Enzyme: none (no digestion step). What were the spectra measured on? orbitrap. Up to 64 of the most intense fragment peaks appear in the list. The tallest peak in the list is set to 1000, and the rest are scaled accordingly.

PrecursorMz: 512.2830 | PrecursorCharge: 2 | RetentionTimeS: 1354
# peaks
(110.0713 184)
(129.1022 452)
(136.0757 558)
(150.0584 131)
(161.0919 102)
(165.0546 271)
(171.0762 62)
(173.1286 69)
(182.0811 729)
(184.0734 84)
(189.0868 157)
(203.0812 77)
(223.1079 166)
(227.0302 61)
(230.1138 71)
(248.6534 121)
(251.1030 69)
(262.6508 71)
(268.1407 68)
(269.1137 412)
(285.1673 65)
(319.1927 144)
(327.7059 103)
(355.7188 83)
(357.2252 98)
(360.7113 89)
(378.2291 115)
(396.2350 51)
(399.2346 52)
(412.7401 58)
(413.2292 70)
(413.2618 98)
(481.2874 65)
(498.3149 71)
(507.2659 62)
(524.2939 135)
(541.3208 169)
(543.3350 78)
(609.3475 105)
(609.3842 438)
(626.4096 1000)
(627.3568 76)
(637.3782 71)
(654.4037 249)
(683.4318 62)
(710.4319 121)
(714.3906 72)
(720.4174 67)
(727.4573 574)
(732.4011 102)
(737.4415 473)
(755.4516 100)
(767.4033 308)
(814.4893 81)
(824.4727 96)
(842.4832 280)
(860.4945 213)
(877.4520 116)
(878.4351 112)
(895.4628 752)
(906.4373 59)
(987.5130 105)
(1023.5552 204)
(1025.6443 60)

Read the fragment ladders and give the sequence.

The uncharged mass of the precursor at m/z 512.2830 (2+) is 1022.551 Da.

With water plus a proton (19.018) as the starting point, the y ladder from the C-terminus reads:
y1 182.0811: +163.0633 = Y
y2 269.1137: +87.0326 = S
y? 767.4033: +498.2896 = a gap (residues unknown)
y? 895.4628: +128.0595 = Q
The last y ion falls 128.10 short of MH+, which corresponds to K

b series, reading in from the N-terminus, initial value a proton (1.007):
b? 413.2618: +412.2545 = a gap (residues unknown)
b? 541.3208: +128.0590 = Q
b? 654.4037: +113.0829 = L/I
b? 755.4516: +101.0479 = T
b? 842.4832: +87.0316 = S
Last b -> MH+ - H2O (whole peptide): 163.06 = Y

Between the cleavages of b 413.2618 and y 767.4033, by the precursor mass: 156.10 = R

The matching sequence is KQRQLTSY, which has a calculated mass of 1022.551 Da. The ladders do not distinguish L from I.

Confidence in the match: secure, 99%
Assigned peaks: Imm-Y 136.0757 | int TS-CO 161.0919 | int TS-H2O 171.0762 | y(1) 182.0811 | int TS 189.0868 | y(2)-H2O 251.1030 | b(4)-NH3(2+) 262.6508 | y(2) 269.1137 | int QR 285.1673 | b(5)-NH3(2+) 319.1927 | b(5)(2+) 327.7059 | b(6)(2+) 378.2291 | b(3)-NH3 396.2350 | b(7)-H2O(2+) 412.7401 | b(7)-NH3(2+) 413.2292 | b(3) 413.2618 | b(4)-NH3 524.2939 | b(4) 541.3208 | a(5) 626.4096 | b(5)-NH3 637.3782 | b(5) 654.4037 | a(6) 727.4573 | b(6)-H2O 737.4415 | b(6) 755.4516 | y(6) 767.4033 | a(7) 814.4893 | b(7)-H2O 824.4727 | b(7) 842.4832 | y(7)-H2O 877.4520 | y(7)-NH3 878.4351 | y(7) 895.4628 | precursor 1023.5552